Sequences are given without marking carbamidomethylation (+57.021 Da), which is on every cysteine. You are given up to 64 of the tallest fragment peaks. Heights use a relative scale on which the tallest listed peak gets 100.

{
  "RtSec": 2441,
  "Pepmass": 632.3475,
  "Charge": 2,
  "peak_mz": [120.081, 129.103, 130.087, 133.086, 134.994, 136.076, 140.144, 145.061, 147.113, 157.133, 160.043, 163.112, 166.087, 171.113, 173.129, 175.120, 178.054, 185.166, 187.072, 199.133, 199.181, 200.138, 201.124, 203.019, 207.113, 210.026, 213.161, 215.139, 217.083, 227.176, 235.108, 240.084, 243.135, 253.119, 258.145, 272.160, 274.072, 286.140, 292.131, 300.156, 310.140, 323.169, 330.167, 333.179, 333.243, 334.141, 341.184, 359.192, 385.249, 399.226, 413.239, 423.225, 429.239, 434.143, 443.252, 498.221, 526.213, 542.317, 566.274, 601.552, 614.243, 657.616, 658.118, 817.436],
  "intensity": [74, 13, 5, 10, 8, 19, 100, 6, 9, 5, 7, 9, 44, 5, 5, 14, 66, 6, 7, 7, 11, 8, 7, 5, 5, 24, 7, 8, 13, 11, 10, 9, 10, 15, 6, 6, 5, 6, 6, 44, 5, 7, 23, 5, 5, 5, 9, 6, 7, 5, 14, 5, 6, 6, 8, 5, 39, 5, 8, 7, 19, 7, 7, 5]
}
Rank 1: ADIIVSELLGSF, 99%
Chemical formula: C58H94N12O19; Precursor mass error: +3.7 ppm; Matched intensity: 32%; Source protein: Protein arginine N-methyltransferase 5 (PRMT5, O14744); Specificity: one end was not made by the enzyme; Order not fixed by the main ion series: A1-D2, V5-L8
Fragment assignments:
  166.09 y1
  253.12 y2
  310.14 y3
  423.23 y4
  187.07 b2
  300.16 b3
  413.24 b4
  235.11 y2-H2O
  292.13 y3-H2O
  272.16 a3
  385.25 a4
  258.15 internal LGS
  330.17 internal SEL
  443.25 internal SELL
  120.08 imm. F

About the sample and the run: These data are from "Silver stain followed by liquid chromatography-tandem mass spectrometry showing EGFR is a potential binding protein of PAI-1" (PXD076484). Sample origin: Homo sapiens. Digest: trypsin. The measurements used Q Exactive Plus as the mass spectrometer and HCD for fragmentation.